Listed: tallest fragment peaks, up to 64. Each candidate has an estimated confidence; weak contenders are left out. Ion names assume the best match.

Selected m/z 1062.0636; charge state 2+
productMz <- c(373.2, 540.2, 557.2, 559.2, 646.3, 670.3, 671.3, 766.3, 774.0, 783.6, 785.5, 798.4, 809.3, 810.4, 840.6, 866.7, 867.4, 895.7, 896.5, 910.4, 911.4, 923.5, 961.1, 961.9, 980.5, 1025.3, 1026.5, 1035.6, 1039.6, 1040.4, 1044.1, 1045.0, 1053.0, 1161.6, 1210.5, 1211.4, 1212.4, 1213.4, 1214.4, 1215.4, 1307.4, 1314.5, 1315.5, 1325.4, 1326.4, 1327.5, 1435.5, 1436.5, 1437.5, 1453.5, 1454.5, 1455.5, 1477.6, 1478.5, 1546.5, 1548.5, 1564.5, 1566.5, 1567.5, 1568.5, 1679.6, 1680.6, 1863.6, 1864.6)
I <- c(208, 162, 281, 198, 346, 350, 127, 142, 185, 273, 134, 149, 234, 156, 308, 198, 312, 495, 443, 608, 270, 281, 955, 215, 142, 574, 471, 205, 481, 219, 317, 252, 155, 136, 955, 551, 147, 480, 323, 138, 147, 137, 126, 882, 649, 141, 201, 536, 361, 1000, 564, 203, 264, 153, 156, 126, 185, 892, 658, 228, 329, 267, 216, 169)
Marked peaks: 373.2 y3, 559.2 y4, 646.3 y5, 809.3 y6, 910.4 y7, 1025.3 y8, 1210.5 y9, 1325.4 y10, 1453.5 y11, 1566.5 y12, 783.6 y12++, 1679.6 y13, 840.6 y13++, 961.1 y15++, 557.2 b5, 670.3 b6, 798.4 b7, 1213.4 b10, 1314.5 b11, 1477.6 b12, 1564.5 b13, 1863.6 b15, 1307.4 y10-H2O, 1435.5 y11-H2O, 1548.5 y12-H2O, 540.2 b5-NH3, 1546.5 b13-H2O, 1053.0 p-H2O++, 671.3 b6 13C, 810.4 y6 13C, 911.4 y7 13C, 1026.5 y8 13C, 1211.4 y9 13C, 1214.4 b10 13C, 1315.5 b11 13C, 1326.4 y10 13C, 1454.5 y11 13C, 1478.5 b12 13C, 1567.5 y12 13C, 1680.6 y13 13C, 1864.6 b15 13C
Proposed sequence: AMLQLLQDK[Carbamidomethyl]DTYSWLLK (0.75) or AMLQLLQDKD[Carbamidomethyl]TYSWLLK (0.10)
From protein: Interferon-induced GTP-binding protein Mx1 (MX1, P20591)
Neutral mass: 2122.113 Da

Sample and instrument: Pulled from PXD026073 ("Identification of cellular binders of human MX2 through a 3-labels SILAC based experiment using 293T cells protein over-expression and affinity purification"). Source organism: Homo sapiens. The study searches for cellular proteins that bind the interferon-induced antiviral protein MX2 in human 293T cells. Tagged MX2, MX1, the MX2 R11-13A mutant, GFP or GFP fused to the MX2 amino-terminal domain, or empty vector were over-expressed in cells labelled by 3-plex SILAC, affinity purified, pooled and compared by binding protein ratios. Recorded for this sample: strain: 293T; material: cell lysate; extract: streptavidin affinity purification. The proteins were cleaved with trypsin. MS instrument: LTQ Orbitrap Velos. Fragment tolerance: 0.5 m/z.